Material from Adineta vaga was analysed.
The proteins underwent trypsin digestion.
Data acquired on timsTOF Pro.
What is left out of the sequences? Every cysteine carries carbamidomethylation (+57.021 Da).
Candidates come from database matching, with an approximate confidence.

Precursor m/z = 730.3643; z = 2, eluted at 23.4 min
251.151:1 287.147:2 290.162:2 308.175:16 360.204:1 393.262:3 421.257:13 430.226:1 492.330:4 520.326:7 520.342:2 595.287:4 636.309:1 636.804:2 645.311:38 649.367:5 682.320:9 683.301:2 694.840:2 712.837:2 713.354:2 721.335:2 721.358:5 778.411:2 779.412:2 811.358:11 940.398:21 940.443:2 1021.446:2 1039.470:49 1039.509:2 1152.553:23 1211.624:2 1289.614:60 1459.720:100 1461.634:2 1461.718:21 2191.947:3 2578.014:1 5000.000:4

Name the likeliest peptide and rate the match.
#1 AVHIVEESYQER	almost certain, 99%

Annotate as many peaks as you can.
{"595.287": "y(4)", "682.320": "y(5)", "811.358": "y(6)", "940.398": "y(7)", "1039.470": "y(8)", "1152.553": "y(9)", "1289.614": "y(10)", "645.311": "y(10)++", "694.840": "y(11)++", "308.175": "b(3)", "421.257": "b(4)", "520.326": "b(5)", "649.367": "b(6)", "778.411": "b(7)", "636.309": "y(10)-H2O++", "636.804": "y(10)-NH3++", "290.162": "b(3)-H2O", "393.262": "a(4)", "492.330": "a(5)", "721.358": "parent-H2O++", "1459.720": "parent", "251.151": "int. HI"}

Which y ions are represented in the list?
y4, y5, y6, y7, y8, y9, y10 and y11.

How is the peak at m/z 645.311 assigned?
The peak at m/z 645.311 is y(10)++: the last 10 residues (HIVEESYQER), charge 2+.